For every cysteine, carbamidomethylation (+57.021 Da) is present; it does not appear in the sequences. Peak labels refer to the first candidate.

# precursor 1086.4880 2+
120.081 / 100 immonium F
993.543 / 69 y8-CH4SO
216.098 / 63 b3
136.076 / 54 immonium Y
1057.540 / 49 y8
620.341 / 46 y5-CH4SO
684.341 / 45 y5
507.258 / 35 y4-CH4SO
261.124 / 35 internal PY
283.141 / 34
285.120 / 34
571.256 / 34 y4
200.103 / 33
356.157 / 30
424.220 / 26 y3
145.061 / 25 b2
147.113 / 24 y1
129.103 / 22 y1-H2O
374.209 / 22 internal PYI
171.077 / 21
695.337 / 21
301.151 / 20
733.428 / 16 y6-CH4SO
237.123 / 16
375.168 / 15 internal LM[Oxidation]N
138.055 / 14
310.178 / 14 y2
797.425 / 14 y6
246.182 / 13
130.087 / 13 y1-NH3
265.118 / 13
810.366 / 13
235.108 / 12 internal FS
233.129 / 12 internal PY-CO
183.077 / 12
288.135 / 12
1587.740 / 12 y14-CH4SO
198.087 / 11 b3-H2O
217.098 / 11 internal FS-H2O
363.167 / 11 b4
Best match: SGAFSAGGYDSDPYILM[Oxidation]NYK
Assignment confidence: 0.99
Competing matches: none in contention
Modifications: oxidation on M17
Matched intensity: 73%
Backbone bonds with an ion: 10 of 19
Taxon: Treponema denticola
Residues whose order the peaks leave open: S1-G2, S5-D12, P13-Y14

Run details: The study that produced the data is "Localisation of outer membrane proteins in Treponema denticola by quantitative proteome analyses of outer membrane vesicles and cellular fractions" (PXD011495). Sample origin: Treponema denticola ATCC 35405. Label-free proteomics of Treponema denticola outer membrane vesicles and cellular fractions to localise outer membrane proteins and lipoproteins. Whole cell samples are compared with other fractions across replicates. Experimental condition: strain: ATCC 35405. Proteolysis was carried out with trypsin. Mass spectrometer: Q Exactive. Fragmentation method: HCD.